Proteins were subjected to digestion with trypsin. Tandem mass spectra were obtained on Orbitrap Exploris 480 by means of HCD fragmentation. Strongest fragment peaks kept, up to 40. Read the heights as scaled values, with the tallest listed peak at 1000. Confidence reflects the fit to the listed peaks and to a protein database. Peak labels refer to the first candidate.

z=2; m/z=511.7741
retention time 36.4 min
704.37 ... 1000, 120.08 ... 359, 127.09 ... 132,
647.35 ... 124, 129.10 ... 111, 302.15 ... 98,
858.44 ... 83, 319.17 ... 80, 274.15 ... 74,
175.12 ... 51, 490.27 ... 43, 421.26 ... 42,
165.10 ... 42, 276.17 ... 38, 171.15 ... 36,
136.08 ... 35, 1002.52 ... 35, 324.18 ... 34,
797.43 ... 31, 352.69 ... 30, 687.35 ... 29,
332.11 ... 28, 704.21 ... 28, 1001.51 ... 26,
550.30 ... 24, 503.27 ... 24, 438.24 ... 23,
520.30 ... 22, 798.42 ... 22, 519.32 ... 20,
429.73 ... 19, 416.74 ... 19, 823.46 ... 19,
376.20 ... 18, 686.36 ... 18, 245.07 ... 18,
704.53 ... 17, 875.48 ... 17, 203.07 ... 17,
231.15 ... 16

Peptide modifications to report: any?
Yes, it carries carbamylation on K2.

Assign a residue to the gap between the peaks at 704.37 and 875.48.
The spacing comes out at 171.11. That corresponds to lysine (K) with carbamylation, residue mass 171.10.

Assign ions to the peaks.
175.12  y1 +R
421.26  y3 +FV
550.30  y4 +E
647.35  y5 +P
324.18  y5(2+)
704.37  y6 +G
352.69  y6(2+)
875.48  y7 +K[Carbamyl]
438.24  y7(2+)
319.17  b2 +FK[Carbamyl]
376.20  b3 +G
686.36  y6-H2O
687.35  y6-NH3
858.44  y7-NH3
429.73  y7-NH3(2+)
302.15  b2-NH3
503.27  p-NH3(2+)
120.08  F immonium

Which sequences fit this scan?
  FK[Carbamyl]GPEFVR | 90%

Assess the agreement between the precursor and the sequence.
The calculated m/z is 511.7745, so the error is -0.8 ppm.